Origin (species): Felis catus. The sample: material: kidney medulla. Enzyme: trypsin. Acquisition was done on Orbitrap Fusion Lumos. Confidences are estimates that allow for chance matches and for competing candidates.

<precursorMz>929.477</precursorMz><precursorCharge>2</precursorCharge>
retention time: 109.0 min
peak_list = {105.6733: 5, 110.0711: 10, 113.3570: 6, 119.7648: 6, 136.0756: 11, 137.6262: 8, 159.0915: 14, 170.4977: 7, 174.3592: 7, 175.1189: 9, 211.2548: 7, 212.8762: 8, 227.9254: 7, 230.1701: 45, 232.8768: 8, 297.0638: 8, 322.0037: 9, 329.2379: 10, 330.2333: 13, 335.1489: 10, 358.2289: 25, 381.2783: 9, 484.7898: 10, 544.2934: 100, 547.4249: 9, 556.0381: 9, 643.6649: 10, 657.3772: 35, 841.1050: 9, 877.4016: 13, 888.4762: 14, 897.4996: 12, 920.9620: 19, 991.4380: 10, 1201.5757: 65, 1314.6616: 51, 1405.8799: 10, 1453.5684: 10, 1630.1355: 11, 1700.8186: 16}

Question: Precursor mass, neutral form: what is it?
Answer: Mass (neutral) 1856.939 Da, computed as (m/z − 1.00728) × 2.

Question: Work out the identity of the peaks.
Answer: 175.12 y1, 335.15 y2, 877.40 y7, 991.44 y8, 1201.58 y10, 1314.66 y11, 358.23 b1, 544.29 b3, 657.38 b4, 330.23 a1, 920.96 precursor-17^2, 159.09 imm W, 230.17 tag ion

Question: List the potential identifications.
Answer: [+229.1629]-QADIPINGWAVEC[+57.0215]R (very strong)

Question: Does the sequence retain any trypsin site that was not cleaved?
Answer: No.

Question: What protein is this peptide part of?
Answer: Propionyl-CoA carboxylase alpha chain, mitochondrial (PCCA, A0ABI7WMW2), residues 415 to 428.

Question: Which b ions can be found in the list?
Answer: b1, b3 and b4.

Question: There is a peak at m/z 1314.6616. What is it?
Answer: What appears at m/z 1314.6616 is y11, namely the last 11 residues (IPINGWAVECR), charge 1+.